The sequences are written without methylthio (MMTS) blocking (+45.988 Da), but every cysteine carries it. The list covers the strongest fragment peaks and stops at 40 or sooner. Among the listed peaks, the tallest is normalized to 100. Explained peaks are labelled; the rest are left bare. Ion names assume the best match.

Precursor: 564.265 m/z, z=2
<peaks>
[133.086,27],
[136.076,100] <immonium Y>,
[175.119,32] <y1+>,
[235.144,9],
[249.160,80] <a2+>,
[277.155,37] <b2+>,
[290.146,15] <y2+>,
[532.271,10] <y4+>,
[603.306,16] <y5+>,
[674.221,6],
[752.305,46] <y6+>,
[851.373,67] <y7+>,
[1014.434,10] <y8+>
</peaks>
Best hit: LYVCAIEDR [99%]
Chemical formula: C48H78N12O15S2 | Matched intensity: 91% | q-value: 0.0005 | Species: Caenorhabditis elegans | Neutral mass: 1126.515 Da

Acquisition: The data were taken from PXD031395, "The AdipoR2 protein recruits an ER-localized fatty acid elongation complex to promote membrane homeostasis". The study covers Caenorhabditis elegans and Homo sapiens. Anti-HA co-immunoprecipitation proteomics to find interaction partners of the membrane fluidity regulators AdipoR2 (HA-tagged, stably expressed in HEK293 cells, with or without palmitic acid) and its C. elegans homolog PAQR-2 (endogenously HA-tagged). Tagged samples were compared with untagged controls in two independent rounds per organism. Recorded for this sample: material: whole worms; genotype: HA::PAQR-2 (endogenous tag); extract: anti-HA immunoprecipitate; method: Q Exactive HF, HCD. Proteolysis: trypsin. These are HCD spectra.